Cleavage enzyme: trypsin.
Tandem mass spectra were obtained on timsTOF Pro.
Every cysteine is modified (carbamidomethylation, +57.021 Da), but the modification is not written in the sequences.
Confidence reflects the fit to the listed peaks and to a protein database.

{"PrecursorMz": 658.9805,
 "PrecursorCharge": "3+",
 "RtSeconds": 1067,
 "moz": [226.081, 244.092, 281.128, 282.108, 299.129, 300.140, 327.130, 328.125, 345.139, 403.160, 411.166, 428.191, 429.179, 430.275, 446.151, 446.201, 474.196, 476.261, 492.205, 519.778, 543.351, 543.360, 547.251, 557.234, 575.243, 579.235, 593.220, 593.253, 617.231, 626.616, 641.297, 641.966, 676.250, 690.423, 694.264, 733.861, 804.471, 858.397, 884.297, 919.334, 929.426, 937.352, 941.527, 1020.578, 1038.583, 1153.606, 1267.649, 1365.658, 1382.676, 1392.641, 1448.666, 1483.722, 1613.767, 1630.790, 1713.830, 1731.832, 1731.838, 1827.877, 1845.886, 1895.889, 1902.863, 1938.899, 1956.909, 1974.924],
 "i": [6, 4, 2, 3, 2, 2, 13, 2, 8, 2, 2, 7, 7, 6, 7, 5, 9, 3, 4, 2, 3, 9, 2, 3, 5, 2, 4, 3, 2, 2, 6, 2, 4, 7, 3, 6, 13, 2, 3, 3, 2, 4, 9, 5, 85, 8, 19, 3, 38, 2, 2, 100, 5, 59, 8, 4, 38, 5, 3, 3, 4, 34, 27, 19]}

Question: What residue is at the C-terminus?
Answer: It is arginine (R).

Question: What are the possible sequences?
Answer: ENTFTDNDPHNFLGVVR
Chance of being right: 0.99
Competing matches: none

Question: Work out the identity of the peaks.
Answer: 430.28 = y4, 543.36 = y5, 690.42 = y6, 804.47 = y7, 941.53 = y8, 1038.58 = y9, 1153.61 = y10, 1267.65 = y11, 1382.68 = y12, 1483.72 = y13, 1630.79 = y14, 1731.84 = y15, 1845.89 = y16, 244.09 = b2, 345.14 = b3, 492.21 = b4, 593.25 = b5, 937.35 = b8, 1365.66 = y12-NH3, 1613.77 = y14-NH3, 1713.83 = y15-H2O, 1827.88 = y16-H2O, 226.08 = b2-H2O, 327.13 = b3-H2O, 474.20 = b4-H2O, 575.24 = b5-H2O, 919.33 = b8-H2O, 1974.92 = p, 446.15 = int. TDND

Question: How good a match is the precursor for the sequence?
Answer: Against the calculated m/z of 658.9817, the error is -1.8 ppm.